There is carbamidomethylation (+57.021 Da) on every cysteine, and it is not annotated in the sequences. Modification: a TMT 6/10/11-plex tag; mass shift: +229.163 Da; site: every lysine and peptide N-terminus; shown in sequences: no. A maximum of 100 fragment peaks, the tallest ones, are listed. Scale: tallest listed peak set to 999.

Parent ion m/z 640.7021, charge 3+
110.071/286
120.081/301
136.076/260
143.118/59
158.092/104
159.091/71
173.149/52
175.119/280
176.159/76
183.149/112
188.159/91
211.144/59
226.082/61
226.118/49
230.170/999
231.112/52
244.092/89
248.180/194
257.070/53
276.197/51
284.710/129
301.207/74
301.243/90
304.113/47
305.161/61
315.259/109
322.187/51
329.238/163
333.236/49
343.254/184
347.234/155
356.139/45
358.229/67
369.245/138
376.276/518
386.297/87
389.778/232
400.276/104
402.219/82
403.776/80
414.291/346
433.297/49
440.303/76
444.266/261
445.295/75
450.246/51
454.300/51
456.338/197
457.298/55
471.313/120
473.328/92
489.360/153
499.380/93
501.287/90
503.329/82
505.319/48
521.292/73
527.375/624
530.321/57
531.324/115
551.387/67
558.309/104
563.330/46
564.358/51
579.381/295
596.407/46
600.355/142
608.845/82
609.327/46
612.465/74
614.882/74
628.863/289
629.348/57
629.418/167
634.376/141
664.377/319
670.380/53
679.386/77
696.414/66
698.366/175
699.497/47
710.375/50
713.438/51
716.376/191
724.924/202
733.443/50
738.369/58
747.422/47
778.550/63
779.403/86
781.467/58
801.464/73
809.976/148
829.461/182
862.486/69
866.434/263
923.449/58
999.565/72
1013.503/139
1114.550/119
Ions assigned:
175.119  y1
322.187  y2
450.246  y3
563.330  y4
664.377  y5
779.403  y6
866.434  y7
1013.503  y8
1114.550  y9
596.407  b3
347.234  b4^2
403.776  b5^2
454.300  b6^2
628.863  b9^2
679.386  b10^2
158.092  y1-NH3
305.161  y2-NH3
579.381  b3-NH3
445.295  b6-H2O^2
670.380  b10-H2O^2
304.113  internal-SDT
120.081  immonium F
230.170  tag ion
Possible peptides:
* RPLPLTFSDTLQFR (confidence 0.99)
Molecular formula: C86[13C]4H143N22[15N]O23; Calculated mass: 1919.0832 Da; Explained intensity: 31%; Bonds covered: 11 of 13; Residues whose order the peaks leave open: R1-L3

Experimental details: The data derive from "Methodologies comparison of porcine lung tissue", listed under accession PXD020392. The sample analysed here came from Sus scrofa domesticus. Recorded for this sample: material: lung tissue; tmt mix: control and hydrogen sulfide inhalation lung samples; fraction: fraction 4. Digestion protease: trypsin. The instrument in this experiment was Orbitrap Fusion Lumos; ions were fragmented by HCD.